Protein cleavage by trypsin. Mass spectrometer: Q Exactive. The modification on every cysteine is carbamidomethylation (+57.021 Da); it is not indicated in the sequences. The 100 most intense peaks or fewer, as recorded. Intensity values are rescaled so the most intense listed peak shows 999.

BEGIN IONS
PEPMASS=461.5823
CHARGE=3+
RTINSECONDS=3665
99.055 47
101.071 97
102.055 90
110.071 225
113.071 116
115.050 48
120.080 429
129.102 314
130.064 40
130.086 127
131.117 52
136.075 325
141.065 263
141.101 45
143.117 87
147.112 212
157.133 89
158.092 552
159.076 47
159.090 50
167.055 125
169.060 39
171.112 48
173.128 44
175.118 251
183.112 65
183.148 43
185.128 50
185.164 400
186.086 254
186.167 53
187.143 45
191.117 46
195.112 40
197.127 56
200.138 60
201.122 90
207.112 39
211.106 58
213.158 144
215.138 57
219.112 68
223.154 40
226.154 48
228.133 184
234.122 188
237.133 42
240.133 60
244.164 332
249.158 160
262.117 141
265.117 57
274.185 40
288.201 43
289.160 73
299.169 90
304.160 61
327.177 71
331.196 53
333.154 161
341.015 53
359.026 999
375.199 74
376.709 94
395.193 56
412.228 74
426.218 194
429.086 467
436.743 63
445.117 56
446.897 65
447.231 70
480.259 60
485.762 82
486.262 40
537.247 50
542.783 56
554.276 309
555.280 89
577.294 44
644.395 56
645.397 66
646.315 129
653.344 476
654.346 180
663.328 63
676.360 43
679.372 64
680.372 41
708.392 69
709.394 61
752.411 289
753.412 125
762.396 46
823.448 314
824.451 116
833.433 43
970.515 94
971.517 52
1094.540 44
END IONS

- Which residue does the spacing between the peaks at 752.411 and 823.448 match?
  The residue mass of alanine (A) is 71.037, which matches the gap of 71.037.

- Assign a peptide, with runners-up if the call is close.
  NALNFAVVQHNR (high)

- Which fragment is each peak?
  y1: 175.118
y2: 289.160
y3: 426.218
y4: 554.276
y5: 653.344
y5 2+: 327.177
y6: 752.411
y6 2+: 376.709
y7: 823.448
y7 2+: 412.228
y8: 970.515
y8 2+: 485.762
y9 2+: 542.783
b2: 186.086
b3: 299.169
y4-NH3: 537.247
b2-NH3: 169.060
a2: 158.092
NFA internal: 333.154
LNF internal: 375.199
immonium Q: 101.071
immonium H: 110.071
immonium F: 120.080
y8 2+ M+1: 486.262
y4 M+1: 555.280
y5 M+1: 654.346
y6 M+1: 753.412
y7 M+1: 824.451
y8 M+1: 971.517

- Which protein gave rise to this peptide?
  Cystatin-C-like (LOC115596309, A0A671YRD3), residues 36 to 47.

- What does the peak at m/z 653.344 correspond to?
  m/z 653.344: y5, the last 5 residues (VQHNR), charge 1+.

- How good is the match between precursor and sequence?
  Computed m/z 461.5811, giving +2.6 ppm error.